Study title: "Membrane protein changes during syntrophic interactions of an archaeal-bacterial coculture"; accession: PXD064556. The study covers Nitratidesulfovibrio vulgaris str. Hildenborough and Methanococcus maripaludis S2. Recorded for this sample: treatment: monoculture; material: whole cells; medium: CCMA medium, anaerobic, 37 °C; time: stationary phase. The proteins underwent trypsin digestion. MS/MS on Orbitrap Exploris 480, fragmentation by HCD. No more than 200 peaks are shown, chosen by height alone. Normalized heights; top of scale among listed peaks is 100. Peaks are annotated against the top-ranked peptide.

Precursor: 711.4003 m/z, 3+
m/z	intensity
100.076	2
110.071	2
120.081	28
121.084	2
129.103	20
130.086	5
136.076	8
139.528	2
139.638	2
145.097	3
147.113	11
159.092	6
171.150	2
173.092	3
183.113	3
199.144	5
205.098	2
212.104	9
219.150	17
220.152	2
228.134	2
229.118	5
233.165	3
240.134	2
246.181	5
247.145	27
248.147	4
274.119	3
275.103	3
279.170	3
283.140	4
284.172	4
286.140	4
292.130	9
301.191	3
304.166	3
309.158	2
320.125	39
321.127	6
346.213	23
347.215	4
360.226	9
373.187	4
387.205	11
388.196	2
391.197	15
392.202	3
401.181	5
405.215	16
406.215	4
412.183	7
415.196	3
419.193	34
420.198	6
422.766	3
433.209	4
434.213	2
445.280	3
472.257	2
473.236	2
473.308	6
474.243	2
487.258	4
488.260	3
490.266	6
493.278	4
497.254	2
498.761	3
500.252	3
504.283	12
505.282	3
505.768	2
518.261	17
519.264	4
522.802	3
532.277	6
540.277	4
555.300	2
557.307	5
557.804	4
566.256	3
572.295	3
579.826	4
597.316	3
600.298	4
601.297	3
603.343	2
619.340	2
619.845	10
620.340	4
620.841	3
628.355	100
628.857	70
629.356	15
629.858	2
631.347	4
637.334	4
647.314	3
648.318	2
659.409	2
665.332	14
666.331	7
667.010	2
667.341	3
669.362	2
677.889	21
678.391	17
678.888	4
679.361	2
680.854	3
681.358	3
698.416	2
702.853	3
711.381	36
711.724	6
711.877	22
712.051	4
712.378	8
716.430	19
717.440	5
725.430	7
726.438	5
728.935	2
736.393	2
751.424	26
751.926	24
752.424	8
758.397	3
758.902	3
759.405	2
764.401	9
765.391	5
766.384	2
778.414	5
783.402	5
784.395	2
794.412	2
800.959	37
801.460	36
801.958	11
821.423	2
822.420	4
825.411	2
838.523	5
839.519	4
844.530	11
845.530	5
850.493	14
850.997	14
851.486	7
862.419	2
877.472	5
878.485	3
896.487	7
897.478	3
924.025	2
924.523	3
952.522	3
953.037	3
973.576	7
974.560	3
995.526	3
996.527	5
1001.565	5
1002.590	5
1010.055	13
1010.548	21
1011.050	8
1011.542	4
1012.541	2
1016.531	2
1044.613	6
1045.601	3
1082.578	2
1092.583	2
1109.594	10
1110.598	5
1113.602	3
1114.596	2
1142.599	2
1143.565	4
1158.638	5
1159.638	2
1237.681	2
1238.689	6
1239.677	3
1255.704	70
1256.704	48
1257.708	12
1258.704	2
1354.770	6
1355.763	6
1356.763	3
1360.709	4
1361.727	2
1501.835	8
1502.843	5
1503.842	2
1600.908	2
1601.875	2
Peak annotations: 147.113: y(1), 246.181: y(2), 360.226: y(3), 473.308: y(4), 659.409: y(6), 716.430: y(7), 844.530: y(8), 422.766: y(8)++, 973.576: y(9), 1044.613: y(10), 522.802: y(10)++, 579.826: y(11)++, 1255.704: y(12), 628.355: y(12)++, 1354.770: y(13), 677.889: y(13)++, 1501.835: y(14), 751.424: y(14)++, 1600.908: y(15), 800.959: y(15)++, 850.493: y(16)++, 924.025: y(17)++, 1010.055: y(19)++, 229.118: b(2), 286.140: b(3), 433.209: b(4), 532.277: b(5), 631.347: b(6), 778.414: b(7), 129.103: y(1)-H2O, 130.086: y(1)-NH3, 698.416: y(7)-H2O, 1237.681: y(12)-H2O, 619.845: y(12)-NH3++, 415.196: b(4)-H2O, 1142.599: b(11)-NH3, 405.215: a(4), 504.283: a(5), 171.150: internal-VV-CO, 199.144: internal-VV, 205.098: internal-GF, 212.104: internal-PN, 219.150: internal-FV-CO, 228.134: internal-IN, 247.145: internal-FV, 283.140: internal-PNA, 304.166: internal-GFV, 320.125: internal-DGF, 346.213: internal-FVV, 412.183: internal-PNAE, 419.193: internal-DGFV, 445.280: internal-VVFV, 493.278: internal-FVVF, 540.277: internal-PNAEK, 120.081: immonium F, 121.084: immonium F isotope, 220.152: internal-FV-CO isotope, 248.147: internal-FV isotope, 321.127: internal-DGF isotope, 347.215: internal-FVV isotope, 406.215: a(4) isotope, 420.198: internal-DGFV isotope, 434.213: b(4) isotope, 505.282: a(5) isotope, 628.857: y(12)++ isotope, 629.356: y(12)++ 2nd isotope, 629.858: y(12)++ 3rd isotope, 678.391: y(13)++ isotope, 678.888: y(13)++ 2nd isotope, 751.926: y(14)++ isotope, 752.424: y(14)++ 2nd isotope, 801.460: y(15)++ isotope, 801.958: y(15)++ 2nd isotope, 845.530: y(8) isotope, 850.997: y(16)++ isotope, 924.523: y(17)++ isotope, 1010.548: y(19)++ isotope, 1011.050: y(19)++ 2nd isotope, 1256.704: y(12) isotope, 1257.708: y(12) 2nd isotope, 1258.704: y(12) 3rd isotope, 1355.763: y(13) isotope, 1356.763: y(13) 2nd isotope, 1502.843: y(14) isotope, 1503.842: y(14) 2nd isotope
Matches:
1) IDGFVVFVPNAEKGSVINVK (prob. 99%)
PTMs: none
Elemental formula: C99H158N24O28
Calculated mass: 2131.1677 Da
Precursor mass error: +5.3 ppm
Matched intensity: 67%
Backbone bonds with an ion: 18 of 19
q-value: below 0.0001
Organism: Methanococcus maripaludis
Observed mass: 2131.179 Da